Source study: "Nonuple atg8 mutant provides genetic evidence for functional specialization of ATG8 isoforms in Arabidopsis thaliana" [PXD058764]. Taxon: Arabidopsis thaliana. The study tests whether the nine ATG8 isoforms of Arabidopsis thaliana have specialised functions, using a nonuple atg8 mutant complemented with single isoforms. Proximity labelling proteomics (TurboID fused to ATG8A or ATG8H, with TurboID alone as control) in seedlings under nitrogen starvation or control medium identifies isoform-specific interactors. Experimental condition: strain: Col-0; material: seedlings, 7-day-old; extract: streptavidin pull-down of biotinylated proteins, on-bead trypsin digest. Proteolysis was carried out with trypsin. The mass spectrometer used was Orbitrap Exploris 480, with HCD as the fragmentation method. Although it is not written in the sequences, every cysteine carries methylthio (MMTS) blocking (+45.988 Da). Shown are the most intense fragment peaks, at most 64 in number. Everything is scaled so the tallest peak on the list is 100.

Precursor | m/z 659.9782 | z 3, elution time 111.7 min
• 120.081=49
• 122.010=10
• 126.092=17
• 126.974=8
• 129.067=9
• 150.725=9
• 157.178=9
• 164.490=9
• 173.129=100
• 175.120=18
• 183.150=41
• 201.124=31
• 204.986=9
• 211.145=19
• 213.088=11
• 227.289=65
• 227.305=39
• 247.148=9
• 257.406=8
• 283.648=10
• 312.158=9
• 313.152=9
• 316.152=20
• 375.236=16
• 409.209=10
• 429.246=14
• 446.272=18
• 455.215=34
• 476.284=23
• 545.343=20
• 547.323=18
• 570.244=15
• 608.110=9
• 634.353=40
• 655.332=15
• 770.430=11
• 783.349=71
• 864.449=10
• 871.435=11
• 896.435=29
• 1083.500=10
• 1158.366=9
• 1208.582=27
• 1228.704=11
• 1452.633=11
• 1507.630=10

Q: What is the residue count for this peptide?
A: Residue count: 18.

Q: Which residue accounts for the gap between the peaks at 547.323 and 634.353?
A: The gap is 87.030, which matches serine (S), residue mass 87.032.

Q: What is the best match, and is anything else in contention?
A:
  SIDPLEDPSQLCSATLSR: near certain, 99%

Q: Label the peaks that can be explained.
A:
  175.120 y1 +R
  375.236 y3 +LS
  476.284 y4 +T
  547.323 y5 +A
  634.353 y6 +S
  783.349 y7 +C
  896.435 y8 +L
  1208.582 y11 +PSQ
  201.124 b2 +SI
  316.152 b3 +D
  655.332 b6 +PLE
  173.129 a2
  183.150 internal PL-CO
  211.145 internal PL
  213.088 internal DP
  313.152 internal PSQ
  455.215 internal DPLE

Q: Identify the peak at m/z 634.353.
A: For m/z 634.353, the assignment is y6: the last 6 residues (SATLSR), charge 1+.